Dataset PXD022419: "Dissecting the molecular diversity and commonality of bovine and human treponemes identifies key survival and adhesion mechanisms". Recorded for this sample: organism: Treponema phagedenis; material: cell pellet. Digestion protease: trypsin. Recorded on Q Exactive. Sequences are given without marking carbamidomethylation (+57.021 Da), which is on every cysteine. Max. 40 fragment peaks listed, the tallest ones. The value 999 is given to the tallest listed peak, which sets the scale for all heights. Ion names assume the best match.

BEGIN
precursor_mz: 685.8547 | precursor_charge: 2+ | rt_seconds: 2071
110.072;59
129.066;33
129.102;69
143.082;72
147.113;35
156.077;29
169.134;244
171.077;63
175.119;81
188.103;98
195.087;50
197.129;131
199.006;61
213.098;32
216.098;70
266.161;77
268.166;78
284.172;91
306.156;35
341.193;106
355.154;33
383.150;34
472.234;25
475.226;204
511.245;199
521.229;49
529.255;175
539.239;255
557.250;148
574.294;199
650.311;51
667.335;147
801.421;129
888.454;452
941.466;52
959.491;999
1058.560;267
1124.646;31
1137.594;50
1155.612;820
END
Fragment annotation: 169.134 int. PV-CO; 175.119 y1; 188.103 a2; 197.129 int. PV; 216.098 b2; 268.166 int. PVA; 475.226 y4; 574.294 y5; 801.421 y7; 888.454 y8; 959.491 y9; 1058.560 y10; 1137.594 y11-H2O; 1155.612 y11
Proposed sequence: NTPVASNLVGQDR (prob. 0.99)
Mods: none
Molecular formula: C56H95N19O21
Monoisotopic mass: 1369.6950 Da
Precursor error: -0.1 ppm
Bonds covered: 8 of 12
Stretches of unproven order: N1-T2, N7-L8, G10-D12